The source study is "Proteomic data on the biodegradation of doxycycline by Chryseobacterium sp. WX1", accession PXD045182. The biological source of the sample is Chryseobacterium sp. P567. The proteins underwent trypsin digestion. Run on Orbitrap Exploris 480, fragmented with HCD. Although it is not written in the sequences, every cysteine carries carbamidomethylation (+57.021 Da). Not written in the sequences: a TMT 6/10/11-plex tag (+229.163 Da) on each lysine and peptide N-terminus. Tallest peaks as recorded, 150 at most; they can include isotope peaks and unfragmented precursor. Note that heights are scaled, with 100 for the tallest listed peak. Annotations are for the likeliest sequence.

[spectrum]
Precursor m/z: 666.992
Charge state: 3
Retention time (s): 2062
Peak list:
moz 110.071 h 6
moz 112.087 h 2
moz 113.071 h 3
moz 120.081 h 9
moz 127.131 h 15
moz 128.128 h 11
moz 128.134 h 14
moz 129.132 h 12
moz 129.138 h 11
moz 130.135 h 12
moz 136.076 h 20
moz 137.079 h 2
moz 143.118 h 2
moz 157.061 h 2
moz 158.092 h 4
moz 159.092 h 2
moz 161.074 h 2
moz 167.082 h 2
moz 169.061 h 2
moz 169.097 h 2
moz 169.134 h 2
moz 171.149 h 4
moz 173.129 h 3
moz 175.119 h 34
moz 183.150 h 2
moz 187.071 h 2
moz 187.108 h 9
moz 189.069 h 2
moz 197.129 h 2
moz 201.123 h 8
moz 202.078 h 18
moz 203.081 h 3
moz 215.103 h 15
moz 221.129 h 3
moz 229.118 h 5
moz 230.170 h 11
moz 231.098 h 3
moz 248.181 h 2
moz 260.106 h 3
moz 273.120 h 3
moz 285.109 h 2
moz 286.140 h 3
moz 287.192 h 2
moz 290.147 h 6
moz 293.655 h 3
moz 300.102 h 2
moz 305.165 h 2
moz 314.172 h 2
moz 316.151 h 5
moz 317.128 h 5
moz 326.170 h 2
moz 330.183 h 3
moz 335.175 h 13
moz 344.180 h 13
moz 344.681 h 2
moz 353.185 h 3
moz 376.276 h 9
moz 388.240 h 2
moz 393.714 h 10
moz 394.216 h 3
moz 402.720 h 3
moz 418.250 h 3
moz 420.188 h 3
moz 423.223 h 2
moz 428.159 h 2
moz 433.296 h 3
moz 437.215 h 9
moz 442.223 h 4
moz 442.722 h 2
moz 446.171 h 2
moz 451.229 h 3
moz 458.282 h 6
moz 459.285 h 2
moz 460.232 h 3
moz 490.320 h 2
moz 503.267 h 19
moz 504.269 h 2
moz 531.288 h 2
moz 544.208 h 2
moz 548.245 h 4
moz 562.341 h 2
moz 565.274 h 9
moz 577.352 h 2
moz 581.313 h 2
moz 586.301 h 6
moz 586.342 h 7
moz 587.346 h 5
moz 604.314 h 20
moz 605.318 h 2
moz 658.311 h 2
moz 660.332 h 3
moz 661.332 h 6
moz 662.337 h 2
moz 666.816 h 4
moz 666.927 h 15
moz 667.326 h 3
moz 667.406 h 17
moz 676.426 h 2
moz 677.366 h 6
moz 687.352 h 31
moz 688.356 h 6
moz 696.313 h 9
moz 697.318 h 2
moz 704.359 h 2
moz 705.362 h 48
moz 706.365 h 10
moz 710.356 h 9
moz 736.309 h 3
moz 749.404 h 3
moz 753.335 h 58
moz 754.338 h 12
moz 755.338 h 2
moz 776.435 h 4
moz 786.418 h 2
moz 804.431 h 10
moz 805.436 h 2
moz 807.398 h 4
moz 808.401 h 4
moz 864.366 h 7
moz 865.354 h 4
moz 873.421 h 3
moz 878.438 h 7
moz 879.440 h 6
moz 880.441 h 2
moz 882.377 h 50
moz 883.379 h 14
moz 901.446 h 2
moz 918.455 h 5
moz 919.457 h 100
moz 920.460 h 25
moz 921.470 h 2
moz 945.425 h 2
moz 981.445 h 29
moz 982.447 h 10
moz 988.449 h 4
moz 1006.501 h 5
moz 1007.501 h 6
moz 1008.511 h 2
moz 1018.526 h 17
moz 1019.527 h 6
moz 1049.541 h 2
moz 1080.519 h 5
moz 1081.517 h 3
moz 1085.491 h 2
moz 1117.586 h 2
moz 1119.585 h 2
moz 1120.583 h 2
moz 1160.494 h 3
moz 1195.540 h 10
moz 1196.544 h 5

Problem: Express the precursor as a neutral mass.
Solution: 1997.954 Da, calculated as (m/z − 1.00728) × 3.

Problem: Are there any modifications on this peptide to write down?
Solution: No modification to report.

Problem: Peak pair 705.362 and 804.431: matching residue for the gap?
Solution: The gap amounts to 99.069; the matching residue is valine (V) at residue mass 99.068.

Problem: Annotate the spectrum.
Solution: y_1 175.119, y_2 290.147, y_3 437.215, y_4 565.274, y_5 696.313, y_6 753.335, y_7 882.377, y_8 981.445, y_9 1080.519, y_10 1195.540, b_1 287.192, b_2 388.240, b_3 503.267, b_4 604.314, b_5 705.362, b_6 804.431, b_7 919.457, b_8 1018.526, b_9 1117.586, y_1-NH3 158.092, y_2-NH3 273.120, y_3-NH3 420.188, y_4-NH3 548.245, y_6-NH3 736.309, y_7-H2O 864.366, y_7-NH3 865.354, b_4-H2O 586.301, b_5-H2O 687.352, b_6-H2O 786.418, b_7-H2O 901.446, a_5 677.366, a_6 776.435, internal GM-CO 161.074, internal EG-H2O 169.061, internal TV-CO 173.129, internal EG 187.071, internal VD-CO 187.108, internal GM 189.069, internal TV 201.123, internal VD 215.103, internal VE 229.118, internal MQ 260.106, internal VEG 286.140, internal VDV 314.172, internal TVD 316.151, internal GMQ 317.128, internal EGMQ 446.171, immonium R-NH3 112.087, immonium F 120.081, cleaved tag 230.170, reporter 127.131, reporter 128.128, reporter 128.134, reporter 129.132, reporter 129.138, reporter 130.135, b_3 iso1 504.269, b_4 iso1 605.318, b_5-H2O iso1 688.356, y_5 iso1 697.318, b_5 iso1 706.365, y_6 iso1 754.338, y_6 iso2 755.338, b_6 iso1 805.436, y_7 iso1 883.379, b_7 iso1 920.460, b_7 iso2 921.470, y_8 iso1 982.447, b_8 iso1 1019.527, y_9 iso1 1081.517, y_10 iso1 1196.544

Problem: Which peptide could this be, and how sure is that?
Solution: GTDTTVDVVEGMQFDR 0.99

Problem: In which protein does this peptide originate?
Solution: Chaperonin GroEL (groL, A0A411DKB4, Chryseobacterium indologenes), residues 182 to 197.

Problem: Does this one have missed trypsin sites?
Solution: No.